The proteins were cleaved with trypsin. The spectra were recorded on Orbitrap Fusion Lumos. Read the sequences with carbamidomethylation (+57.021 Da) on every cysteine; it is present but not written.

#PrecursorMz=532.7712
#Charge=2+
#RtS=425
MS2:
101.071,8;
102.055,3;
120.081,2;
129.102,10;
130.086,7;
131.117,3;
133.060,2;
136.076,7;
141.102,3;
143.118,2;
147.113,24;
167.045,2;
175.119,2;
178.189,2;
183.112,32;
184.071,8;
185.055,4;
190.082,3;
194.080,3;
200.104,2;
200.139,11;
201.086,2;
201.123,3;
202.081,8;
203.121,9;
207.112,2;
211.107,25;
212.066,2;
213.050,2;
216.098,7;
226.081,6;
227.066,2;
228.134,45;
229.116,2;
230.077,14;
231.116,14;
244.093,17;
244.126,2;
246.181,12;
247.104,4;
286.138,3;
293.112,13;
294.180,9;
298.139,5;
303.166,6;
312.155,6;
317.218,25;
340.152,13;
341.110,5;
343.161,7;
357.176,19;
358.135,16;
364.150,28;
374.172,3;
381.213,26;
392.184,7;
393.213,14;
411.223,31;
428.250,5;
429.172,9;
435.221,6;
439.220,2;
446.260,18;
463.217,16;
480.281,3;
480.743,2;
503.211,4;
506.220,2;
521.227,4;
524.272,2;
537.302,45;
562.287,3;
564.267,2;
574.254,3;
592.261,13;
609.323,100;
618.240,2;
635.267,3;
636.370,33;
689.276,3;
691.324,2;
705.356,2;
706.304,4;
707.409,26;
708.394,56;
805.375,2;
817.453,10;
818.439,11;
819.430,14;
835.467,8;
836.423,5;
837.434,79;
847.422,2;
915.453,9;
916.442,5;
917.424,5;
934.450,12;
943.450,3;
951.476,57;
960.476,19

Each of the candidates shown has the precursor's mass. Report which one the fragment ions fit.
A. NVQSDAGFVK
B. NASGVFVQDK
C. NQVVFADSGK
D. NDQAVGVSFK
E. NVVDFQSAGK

D; NDQAVGVSFK.

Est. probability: 0.99
Marked peaks:
101.071 imm. Q
120.081 imm. F
129.102 y_1-H2O
130.086 y_1-NH3
147.113 y_1
202.081 a_2
212.066 b_2-H2O
213.050 b_2-NH3
228.134 int AVG
230.077 b_2
294.180 y_2
341.110 b_3-NH3
358.135 b_3
381.213 y_3
429.172 b_4
480.281 y_4
537.302 y_5
636.370 y_6
707.409 y_7
817.453 y_8-H2O
818.439 y_8-NH3
835.467 y_8